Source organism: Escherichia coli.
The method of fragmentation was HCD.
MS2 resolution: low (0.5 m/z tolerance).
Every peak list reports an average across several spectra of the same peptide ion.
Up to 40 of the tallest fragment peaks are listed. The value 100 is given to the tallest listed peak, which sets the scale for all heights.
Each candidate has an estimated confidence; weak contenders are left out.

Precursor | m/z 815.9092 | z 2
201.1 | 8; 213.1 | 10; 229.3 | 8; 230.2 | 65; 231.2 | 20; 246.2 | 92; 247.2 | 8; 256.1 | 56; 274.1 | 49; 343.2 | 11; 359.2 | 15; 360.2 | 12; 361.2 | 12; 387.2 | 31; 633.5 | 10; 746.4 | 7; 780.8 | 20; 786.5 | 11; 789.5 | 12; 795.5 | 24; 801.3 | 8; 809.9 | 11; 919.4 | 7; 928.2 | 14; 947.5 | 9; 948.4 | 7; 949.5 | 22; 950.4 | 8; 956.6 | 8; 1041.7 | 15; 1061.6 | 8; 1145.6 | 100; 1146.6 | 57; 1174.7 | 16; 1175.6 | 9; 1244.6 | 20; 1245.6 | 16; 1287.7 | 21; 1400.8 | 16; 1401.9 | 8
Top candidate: DSAIVPVYYYVN[Deamidated]AR (confidence 0.99)
Mods: deamidation on N12
Chemical formula: C76H111N17O23
Monoisotopic mass: 1629.8039 Da
Share of listed intensity explained: 58%
Protein's organism: Escherichia coli
Order not shown by the fragments: D1-A3, P6-V7, Y9-V11, A13-R14
Assignments: y2 at 246.2 | y3 at 361.2 | y6 at 786.5 | y7 at 949.5 | y9 at 1145.6 | y10 at 1244.6 | b3 at 274.1 | b4 at 387.2 | y3-H2O at 343.2 | b3-H2O at 256.1 | a4 at 359.2 | y7 iso1 at 950.4 | y9 iso1 at 1146.6 | y10 iso1 at 1245.6